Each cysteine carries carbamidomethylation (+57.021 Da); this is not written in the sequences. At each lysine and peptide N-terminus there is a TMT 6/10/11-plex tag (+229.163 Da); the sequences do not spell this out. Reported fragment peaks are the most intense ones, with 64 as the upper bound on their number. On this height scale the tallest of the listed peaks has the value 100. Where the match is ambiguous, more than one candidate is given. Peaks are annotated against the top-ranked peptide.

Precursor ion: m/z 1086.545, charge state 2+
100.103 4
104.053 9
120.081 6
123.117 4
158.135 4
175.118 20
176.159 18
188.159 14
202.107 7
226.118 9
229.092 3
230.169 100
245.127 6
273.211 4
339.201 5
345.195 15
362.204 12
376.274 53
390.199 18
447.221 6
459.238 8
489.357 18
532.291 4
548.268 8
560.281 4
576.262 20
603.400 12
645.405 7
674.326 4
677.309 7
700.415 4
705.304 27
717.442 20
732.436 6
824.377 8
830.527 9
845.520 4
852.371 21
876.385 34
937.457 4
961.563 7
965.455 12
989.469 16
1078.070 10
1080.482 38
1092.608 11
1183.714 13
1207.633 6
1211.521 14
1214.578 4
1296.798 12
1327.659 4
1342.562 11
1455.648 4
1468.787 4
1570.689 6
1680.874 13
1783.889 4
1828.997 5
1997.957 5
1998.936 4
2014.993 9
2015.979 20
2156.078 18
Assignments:
m/z 376.274: y1+
m/z 489.357: y2+
m/z 603.400: y3+
m/z 717.442: y4+
m/z 830.527: y5+
m/z 961.563: y6+
m/z 1092.608: y7+
m/z 1207.633: y8+
m/z 390.199: b1+
m/z 447.221: b2+
m/z 576.262: b3+
m/z 705.304: b4+
m/z 852.371: b5+
m/z 965.455: b6+
m/z 1080.482: b7+
m/z 1211.521: b8+
m/z 1342.562: b9+
m/z 1455.648: b10+
m/z 700.415: y4-NH3+
m/z 362.204: a1+
m/z 548.268: a3+
m/z 677.309: a4+
m/z 824.377: a5+
m/z 937.457: a6+
m/z 229.092: internal NN
m/z 104.053: imm. M
m/z 120.081: imm. F
m/z 230.169: intact tag
Peptide: CGEEFLDMMINNIK - 99%
Formula: C88[13C]8H156N20[15N]2O28S3
Monoisotopic mass: 2171.0831 Da
Cleavages seen: 13 of 13
Protein: Nuclear cap-binding protein subunit 1 (NEMVEDRAFT_v1g193215, A7ST09)
Location: 101-114
Protein's organism: Nematostella vectensis
Neutral mass: 2171.075 Da
Stretches of unproven order: none

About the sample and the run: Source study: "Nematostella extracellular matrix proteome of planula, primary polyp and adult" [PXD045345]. The sample under study is from Nematostella vectensis. Conditions of this sample: material: decellularized mesoglea (extracellular matrix). The proteins were cleaved with trypsin. The mass spectrometer used for acquisition was Q Exactive.